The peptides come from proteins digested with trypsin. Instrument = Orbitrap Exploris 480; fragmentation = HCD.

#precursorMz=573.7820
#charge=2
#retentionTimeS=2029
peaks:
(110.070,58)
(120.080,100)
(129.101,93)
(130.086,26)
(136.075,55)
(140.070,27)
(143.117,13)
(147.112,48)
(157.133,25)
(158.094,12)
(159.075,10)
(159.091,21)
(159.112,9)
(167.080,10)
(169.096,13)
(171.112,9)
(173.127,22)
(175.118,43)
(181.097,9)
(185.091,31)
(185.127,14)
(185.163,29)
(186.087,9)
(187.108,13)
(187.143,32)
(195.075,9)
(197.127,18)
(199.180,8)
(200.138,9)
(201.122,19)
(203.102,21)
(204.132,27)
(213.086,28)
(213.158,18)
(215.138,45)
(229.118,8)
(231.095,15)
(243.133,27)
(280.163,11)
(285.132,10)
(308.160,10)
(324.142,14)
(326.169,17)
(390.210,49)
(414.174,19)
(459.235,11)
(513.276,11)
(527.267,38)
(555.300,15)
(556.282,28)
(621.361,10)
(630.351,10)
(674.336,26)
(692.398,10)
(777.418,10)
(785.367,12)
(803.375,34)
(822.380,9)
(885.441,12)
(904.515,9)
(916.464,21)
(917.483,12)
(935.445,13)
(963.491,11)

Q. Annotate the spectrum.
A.
147.112,y_1
204.132,y_2
390.210,y_3
527.267,y_4
674.336,y_5
803.375,y_6
916.464,y_7
231.095,b_2
129.101,y_1-H2O
130.086,y_1-NH3
187.108,y_2-NH3
785.367,y_6-H2O
213.086,b_2-H2O
326.169,b_3-H2O
203.102,a_2
414.174,EFH internal
110.070,imm. H
120.080,imm. F
159.091,imm. W

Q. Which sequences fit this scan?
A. ETLEFHWGK, 0.99

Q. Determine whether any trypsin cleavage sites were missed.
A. No missed cleavages.

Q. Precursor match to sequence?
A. The calculated m/z equals 573.7826; accordingly, the error equals -1.0 ppm.

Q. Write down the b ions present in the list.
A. b2.